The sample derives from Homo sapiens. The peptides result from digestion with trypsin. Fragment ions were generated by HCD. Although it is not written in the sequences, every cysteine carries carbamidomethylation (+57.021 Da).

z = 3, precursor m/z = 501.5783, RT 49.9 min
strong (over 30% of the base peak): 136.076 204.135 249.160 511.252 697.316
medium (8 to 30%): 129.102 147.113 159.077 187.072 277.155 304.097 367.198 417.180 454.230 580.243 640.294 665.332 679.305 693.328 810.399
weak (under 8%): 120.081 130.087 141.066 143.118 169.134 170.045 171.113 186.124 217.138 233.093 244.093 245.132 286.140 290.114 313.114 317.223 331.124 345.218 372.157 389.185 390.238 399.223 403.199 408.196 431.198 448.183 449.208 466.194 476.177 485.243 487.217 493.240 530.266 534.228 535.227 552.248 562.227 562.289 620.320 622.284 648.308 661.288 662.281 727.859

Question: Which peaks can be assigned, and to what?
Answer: y1 = 147.113 | y2 = 204.135 | y3 = 367.198 | y4 = 454.230 | y5 = 511.252 | y6 = 640.294 | y7 = 697.316 | y8 = 810.399 | b2 = 277.155 | b3 = 408.196 | b5 = 580.243 | b6 = 693.328 | y1-H2O = 129.102 | y1-NH3 = 130.087 | y2-H2O = 186.124 | y5-H2O = 493.240 | y6-H2O = 622.284 | y7-H2O = 679.305 | a2 = 249.160 | a5 = 552.248 | a6 = 665.332 | int. LG-CO = 143.118 | int. GE-CO = 159.077 | int. LG = 171.113 | int. GE = 187.072 | int. LM-CO = 217.138 | int. GEG = 244.093 | int. LM = 245.132 | int. GDL = 286.140 | int. MGD = 304.097 | int. GEGS = 331.124 | int. GDLL = 399.223 | int. LMGD = 417.180 | immonium Y = 136.076

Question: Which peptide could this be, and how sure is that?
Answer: YLMGDLLGEGSYGK, probability 0.99

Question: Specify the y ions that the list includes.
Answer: y1, y2, y3, y4, y5, y6, y7 and y8.

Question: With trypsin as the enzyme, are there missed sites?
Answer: Missed cleavages: none.

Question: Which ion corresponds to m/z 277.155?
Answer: m/z 277.155 represents b2, namely the first 2 residues (YL), charge 1+.

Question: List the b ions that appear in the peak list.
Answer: b2, b3, b5 and b6.